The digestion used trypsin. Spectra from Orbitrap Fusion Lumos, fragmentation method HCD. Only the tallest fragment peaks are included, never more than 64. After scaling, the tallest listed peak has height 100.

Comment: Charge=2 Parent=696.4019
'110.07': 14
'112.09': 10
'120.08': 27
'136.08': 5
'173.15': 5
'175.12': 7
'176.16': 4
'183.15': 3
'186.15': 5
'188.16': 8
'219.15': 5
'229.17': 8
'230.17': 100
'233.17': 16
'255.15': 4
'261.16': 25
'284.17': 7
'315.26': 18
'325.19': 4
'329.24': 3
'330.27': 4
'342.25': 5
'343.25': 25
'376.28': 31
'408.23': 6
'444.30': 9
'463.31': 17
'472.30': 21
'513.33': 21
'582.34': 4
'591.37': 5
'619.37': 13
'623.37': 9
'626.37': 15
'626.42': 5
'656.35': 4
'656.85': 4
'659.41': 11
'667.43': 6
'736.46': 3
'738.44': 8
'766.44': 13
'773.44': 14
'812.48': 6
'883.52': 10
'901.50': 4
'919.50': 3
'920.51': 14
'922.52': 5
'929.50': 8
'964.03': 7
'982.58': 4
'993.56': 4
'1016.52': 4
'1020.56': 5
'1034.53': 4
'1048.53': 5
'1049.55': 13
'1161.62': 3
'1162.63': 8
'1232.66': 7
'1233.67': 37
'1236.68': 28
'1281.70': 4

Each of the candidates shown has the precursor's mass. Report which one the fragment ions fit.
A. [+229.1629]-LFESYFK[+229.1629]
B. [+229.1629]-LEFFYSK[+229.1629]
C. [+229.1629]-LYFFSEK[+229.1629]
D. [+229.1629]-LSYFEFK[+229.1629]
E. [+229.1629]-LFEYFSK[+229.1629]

Option B: [+229.1629]-LEFFYSK[+229.1629]. Matched ions (b and y): 6 for A, 12 for B, 4 for C, 4 for D and 8 for E.

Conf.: 0.99
Assigned peaks:
ion	m/z
imm F	120.08
imm Y	136.08
cleaved tag	230.17
a1	315.26
b1	343.25
y1	376.28
a2	444.30
y2	463.31
b2	472.30
a3	591.37
b3	619.37
y3	626.37
a4	738.44
b4	766.44
y4	773.44
a5	901.50
y5	920.51
b5	929.50
b6	1016.52
y6	1049.55